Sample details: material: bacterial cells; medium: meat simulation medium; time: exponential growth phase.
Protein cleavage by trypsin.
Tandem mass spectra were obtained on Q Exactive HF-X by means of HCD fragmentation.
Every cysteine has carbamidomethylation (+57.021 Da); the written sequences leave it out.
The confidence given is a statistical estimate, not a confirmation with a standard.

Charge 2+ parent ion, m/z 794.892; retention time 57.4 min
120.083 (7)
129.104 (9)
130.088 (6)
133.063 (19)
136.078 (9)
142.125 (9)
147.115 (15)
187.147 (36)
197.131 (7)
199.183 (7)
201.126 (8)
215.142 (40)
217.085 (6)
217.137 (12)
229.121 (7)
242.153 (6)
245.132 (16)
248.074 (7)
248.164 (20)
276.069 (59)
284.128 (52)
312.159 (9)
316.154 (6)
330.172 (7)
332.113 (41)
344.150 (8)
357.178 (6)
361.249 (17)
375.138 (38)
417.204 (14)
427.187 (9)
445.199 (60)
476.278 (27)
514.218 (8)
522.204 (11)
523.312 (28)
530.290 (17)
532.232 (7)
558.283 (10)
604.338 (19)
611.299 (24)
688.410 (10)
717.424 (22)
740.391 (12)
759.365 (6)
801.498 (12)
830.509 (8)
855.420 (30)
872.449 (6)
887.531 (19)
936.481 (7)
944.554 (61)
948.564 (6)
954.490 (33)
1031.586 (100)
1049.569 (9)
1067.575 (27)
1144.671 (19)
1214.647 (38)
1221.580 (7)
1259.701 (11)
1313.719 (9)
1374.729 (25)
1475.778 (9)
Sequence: DCVFLVDTYDTLK
Probability correct: 98%
Modified residues: only the fixed ones
Molecular formula: C71H109N15O24S
Theoretical neutral mass: 1587.7491 Da
Share of listed intensity explained: 31%
Residues whose order the peaks leave open: D1-C2, T8-Y9, T11-L12
Peak annotations: 276.07 b_2 | 375.14 b_3 | 1214.65 y_10 | 954.49 y_8 | 855.42 y_7 | 1067.58 y_9 | 476.28 y_4 | 361.25 y_3 | 147.12 y_1 | 740.39 y_6 | 522.20 b_4 | 136.08 immonium Y | 129.10 y_1-H2O | 1313.72 y_11 | 1049.57 y_9-H2O | 120.08 immonium F | 936.48 y_8-H2O | 248.07 a_2 | 130.09 y_1-NH3 | 316.15 int VDT
Likely interfering peptide: ITDDLSGGLLQDITK, 2+, precursor 794.94. Ions: 215.14 b_2 | 248.16 y_2 | 330.17 b_3 | 445.20 b_4 | 558.28 b_5 | 604.34 y_5 | 717.42 y_6 | 759.37 b_8 | 830.51 y_7 | 872.45 b_9 | 887.53 y_8 | 944.55 y_9 | 1031.59 y_10 | 1144.67 y_11 | 1259.70 y_12 | 1374.73 y_13 | 1475.78 y_14